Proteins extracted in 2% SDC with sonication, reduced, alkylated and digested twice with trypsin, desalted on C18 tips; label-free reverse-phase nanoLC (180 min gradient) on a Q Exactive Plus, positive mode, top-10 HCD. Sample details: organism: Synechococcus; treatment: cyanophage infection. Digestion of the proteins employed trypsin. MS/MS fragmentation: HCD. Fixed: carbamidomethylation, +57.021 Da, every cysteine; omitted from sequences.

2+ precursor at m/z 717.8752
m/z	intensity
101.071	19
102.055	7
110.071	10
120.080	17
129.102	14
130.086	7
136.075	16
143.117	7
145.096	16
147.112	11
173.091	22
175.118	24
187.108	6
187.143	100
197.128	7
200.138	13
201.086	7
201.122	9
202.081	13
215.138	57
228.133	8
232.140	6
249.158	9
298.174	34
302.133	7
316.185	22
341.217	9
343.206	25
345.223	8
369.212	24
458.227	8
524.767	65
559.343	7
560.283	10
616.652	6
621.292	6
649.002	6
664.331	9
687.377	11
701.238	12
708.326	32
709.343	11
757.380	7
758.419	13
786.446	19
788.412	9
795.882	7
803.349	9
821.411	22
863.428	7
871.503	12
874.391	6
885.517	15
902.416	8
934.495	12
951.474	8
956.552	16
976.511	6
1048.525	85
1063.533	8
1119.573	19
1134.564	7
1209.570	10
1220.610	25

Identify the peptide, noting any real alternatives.
TLTAPYNDLEAVK
Confidence: 0.99

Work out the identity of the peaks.
102.055 = immonium E | 129.102 = y1-H2O | 130.086 = y1-NH3 | 136.075 = immonium Y | 145.096 = internal TA-CO | 147.112 = y1 | 173.091 = internal TA | 187.143 = a2 | 197.128 = b2-H2O | 201.086 = internal EA | 215.138 = b2 | 298.174 = b3-H2O | 316.185 = b3 | 369.212 = b4-H2O | 524.767 = y9²⁺ | 559.343 = y5 | 560.283 = y10²⁺ | 788.412 = y7 | 951.474 = y8 | 1048.525 = y9 | 1119.573 = y10 | 1220.610 = y11

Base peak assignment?
The peak at m/z 187.143 comes from a2, that is, the first 2 residues (TL), charge 1+, minus CO.

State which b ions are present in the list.
b2 and b3.